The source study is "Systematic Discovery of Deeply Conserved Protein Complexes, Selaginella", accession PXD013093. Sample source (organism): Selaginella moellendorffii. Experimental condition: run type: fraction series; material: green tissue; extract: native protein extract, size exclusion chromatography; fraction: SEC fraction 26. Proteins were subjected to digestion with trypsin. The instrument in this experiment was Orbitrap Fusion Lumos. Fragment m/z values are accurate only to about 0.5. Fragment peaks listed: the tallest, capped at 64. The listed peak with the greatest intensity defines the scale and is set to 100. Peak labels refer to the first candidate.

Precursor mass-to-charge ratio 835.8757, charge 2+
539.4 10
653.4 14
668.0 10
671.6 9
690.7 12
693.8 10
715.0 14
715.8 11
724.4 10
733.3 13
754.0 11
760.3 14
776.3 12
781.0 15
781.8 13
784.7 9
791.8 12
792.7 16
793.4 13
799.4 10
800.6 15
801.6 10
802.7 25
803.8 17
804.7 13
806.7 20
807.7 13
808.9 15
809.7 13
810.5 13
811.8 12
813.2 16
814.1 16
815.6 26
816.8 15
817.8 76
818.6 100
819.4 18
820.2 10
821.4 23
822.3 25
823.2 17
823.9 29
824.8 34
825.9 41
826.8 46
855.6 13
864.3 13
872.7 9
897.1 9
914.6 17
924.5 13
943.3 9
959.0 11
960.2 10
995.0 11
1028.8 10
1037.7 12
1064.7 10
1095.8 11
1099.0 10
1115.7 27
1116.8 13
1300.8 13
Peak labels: 539.4: y4 or b5-NH3; 653.4: y5; 800.6: y6; 826.8: prec-H2O^2+; 914.6: y7; 1028.8: y8; 1115.7: y9; 1116.8: y9 M+1; 1300.8: y11
Sequence: ELQNASNNFNYDNK
P(correct): 90%
Mods: none
Molecular formula: C70H103N21O27
Intensity explained: 15%
Backbone bonds with an ion: 6 of 13
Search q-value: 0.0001
Neutral mass: 1669.737 Da